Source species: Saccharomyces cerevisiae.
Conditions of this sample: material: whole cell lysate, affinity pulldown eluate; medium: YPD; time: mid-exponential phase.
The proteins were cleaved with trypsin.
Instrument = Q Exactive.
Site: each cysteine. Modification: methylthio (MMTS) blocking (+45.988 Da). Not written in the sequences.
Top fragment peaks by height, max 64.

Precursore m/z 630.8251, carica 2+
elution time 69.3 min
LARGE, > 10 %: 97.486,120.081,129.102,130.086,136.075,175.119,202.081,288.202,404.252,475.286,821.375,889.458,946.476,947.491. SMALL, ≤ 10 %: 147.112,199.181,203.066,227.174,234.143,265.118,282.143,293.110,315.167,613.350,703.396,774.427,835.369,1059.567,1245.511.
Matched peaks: 147.112 (y1); 234.143 (y2); 404.252 (y4); 475.286 (y5); 703.396 (y7); 774.427 (y8); 889.458 (y9); 946.476 (y10); 1059.567 (y11); 202.081 (b2); 315.167 (b3); 129.102 (y1-18); 130.086 (y1-17)
Ranked matches:
1. SNIGN[+0.9840]AEVAGLSK [0.99]
PTMs: deamidation on N5
Theoretical neutral mass: 1259.6357 Da
Precursor error: -0.1 ppm
Matched intensity: 55%
Bonds covered: 9 of 12
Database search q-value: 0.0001
Source protein: High-affinity nicotinic acid transporter (TNA1, P53322)
Location: 108-120
Order not fixed by the main ion series: S1-N2, E7-V8, G10-L11